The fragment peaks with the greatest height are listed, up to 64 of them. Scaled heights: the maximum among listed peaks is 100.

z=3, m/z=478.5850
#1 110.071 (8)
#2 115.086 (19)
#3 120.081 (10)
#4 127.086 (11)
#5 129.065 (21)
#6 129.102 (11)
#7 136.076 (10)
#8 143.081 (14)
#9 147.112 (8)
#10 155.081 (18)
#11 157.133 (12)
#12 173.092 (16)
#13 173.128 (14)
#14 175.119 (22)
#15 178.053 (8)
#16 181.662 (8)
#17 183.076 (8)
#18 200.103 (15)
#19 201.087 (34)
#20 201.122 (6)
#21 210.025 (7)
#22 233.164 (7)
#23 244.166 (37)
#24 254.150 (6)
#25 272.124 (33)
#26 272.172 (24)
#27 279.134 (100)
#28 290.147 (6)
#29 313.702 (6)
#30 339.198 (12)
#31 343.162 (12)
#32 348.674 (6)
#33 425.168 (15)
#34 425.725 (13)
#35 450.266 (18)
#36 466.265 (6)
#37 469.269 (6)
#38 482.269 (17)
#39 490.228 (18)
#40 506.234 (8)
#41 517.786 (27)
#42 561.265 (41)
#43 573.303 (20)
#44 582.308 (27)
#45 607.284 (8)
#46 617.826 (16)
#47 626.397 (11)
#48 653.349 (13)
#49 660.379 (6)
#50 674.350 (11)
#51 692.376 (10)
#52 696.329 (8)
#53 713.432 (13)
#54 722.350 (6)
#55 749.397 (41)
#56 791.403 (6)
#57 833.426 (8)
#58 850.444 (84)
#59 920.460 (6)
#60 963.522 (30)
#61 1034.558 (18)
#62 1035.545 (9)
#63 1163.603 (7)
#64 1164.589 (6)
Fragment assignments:
  147.112 y1
  244.166 y2
  692.376 y5
  749.397 y6
  850.444 y7
  425.725 y7++
  963.522 y8
  482.269 y8++
  1034.558 y9
  517.786 y9++
  1163.603 y10
  582.308 y10++
  617.826 y11++
  653.349 y12++
  129.065 b2
  200.103 b3
  129.102 y1-H2O
  674.350 y5-H2O
  833.426 y7-NH3
  573.303 y10-H2O++
  115.086 internal-AA-CO
  143.081 internal-AA
  173.092 internal-AE-CO
  183.076 internal-AE-H2O
  201.087 internal-AE
  272.124 internal-AAE
  343.162 internal-AAAE
  506.234 internal-GYRE
  136.076 immonium Y
Plausible peptides: {"GAAAEALTGYREPK": "almost certain"}
Monoisotopic mass: 1432.7310 Da | Precursor error: +1.5 ppm | Explained intensity: 55% | Protein: Elongation factor 4 (lepA, P9WK97) | Residues: 329-342 | Taxon: Mycobacterium tuberculosis | Measured neutral mass: 1432.733 Da | Stretches of unproven order: G1-A2, Y10-E12

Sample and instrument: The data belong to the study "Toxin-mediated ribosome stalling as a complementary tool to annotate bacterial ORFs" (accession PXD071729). Species sampled: Mycobacterium tuberculosis H37Rv. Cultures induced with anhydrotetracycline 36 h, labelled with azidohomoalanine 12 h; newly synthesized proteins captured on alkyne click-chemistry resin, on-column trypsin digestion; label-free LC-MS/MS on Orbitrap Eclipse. Cleaved with trypsin. Data were collected on Orbitrap Eclipse.